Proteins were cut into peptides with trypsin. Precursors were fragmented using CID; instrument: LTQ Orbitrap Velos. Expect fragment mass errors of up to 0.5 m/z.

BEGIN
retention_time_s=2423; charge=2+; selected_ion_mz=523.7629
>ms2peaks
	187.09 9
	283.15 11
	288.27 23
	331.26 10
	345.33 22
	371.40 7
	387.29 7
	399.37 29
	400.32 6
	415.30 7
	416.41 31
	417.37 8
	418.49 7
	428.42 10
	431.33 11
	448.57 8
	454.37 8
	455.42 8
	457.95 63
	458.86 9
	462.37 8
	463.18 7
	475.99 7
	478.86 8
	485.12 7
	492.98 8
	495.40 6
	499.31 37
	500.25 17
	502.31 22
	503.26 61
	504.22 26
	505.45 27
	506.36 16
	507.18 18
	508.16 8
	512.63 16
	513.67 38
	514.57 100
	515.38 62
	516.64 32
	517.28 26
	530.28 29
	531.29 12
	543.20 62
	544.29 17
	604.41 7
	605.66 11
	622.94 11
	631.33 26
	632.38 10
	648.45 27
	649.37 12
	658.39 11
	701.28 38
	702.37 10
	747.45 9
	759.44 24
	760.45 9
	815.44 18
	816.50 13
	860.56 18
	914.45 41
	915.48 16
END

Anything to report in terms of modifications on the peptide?
None.

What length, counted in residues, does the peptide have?
Its length is 10 residues.

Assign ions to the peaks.
p-H2O 2+ at 514.57 | y4 at 416.41 | b5 at 530.28 | b4 at 399.37 | y6 at 648.45 | b6 or y6-NH3 at 631.33 | y5 at 517.28 | b7 at 759.44 | y3 at 288.27 | y8 or b8 at 860.56 | y6 13C at 649.37 | b5 13C at 531.29 | b2 or y2 at 187.09 | b7 13C at 760.45 | y7 at 747.45 | y4 13C at 417.37 | a4 at 371.40 | b4 13C at 400.32

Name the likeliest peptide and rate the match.
1. ADIVMTQTPA | 0.99

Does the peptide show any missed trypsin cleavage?
It has none.